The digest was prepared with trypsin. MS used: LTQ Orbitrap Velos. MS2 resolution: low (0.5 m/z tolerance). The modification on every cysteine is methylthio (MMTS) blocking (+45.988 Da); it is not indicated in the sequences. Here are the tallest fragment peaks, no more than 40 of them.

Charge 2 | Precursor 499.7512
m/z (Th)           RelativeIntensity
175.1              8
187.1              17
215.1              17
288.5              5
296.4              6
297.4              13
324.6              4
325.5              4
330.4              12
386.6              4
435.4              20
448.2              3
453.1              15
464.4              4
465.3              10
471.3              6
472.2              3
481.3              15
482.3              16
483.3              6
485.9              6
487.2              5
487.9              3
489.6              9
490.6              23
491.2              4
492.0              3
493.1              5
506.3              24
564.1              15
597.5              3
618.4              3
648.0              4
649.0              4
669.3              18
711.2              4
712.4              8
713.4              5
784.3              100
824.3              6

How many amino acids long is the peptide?
8 residues long.

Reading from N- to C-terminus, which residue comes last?
Residue: arginine (R).

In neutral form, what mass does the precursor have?
First m/z − 1.00728, then × 2: 997.488 Da.

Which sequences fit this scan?
DVDYAFLR
Confidence: 99%

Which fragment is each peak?
175.1 (y1) | 187.1 (a2) | 215.1 (b2) | 435.4 (y3) | 490.6 (precursor-H2O²⁺) | 493.1 (b4) | 506.3 (y4) | 564.1 (b5) | 669.3 (y5) | 711.2 (b6) | 784.3 (y6) | 824.3 (b7)

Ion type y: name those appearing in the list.
y1, y3, y4, y5 and y6.

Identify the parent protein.
transketolase (BEMITA_LOCUS270, A0A9N9ZYM0), residues 56 to 63.

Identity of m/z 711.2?
What appears at m/z 711.2 is b6, namely the first 6 residues (DVDYAF), charge 1+.